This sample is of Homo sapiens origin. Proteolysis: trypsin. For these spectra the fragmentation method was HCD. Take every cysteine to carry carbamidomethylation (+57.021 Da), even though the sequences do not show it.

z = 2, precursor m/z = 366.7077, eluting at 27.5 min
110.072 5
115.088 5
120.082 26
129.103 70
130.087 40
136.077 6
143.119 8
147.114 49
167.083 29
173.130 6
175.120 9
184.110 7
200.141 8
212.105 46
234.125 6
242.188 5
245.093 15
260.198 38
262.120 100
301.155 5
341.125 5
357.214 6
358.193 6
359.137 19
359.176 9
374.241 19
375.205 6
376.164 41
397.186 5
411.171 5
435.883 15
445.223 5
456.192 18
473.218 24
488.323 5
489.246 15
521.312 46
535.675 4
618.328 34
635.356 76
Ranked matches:
1. PNFNIK [0.95]
Monoisotopic mass: 731.3966 Da
Mass error: +5.8 ppm
Intensity explained: 82%
Marked peaks: 120.082: Imm-F | 129.103: y1-H2O | 130.087: y1-NH3 | 147.114: y1 | 184.110: a2 | 212.105: b2 | 234.125: NF-CO internal | 242.188: y2-H2O | 260.198: y2 | 262.120: NF internal | 357.214: y3-NH3 | 358.193: p-NH3++ | 359.176: b3 | 374.241: y3 | 375.205: FNI internal | 376.164: NFN internal | 445.223: a4 | 456.192: b4-NH3 | 473.218: b4 | 489.246: NFNI internal | 521.312: y4 | 618.328: y5-NH3 | 635.356: y5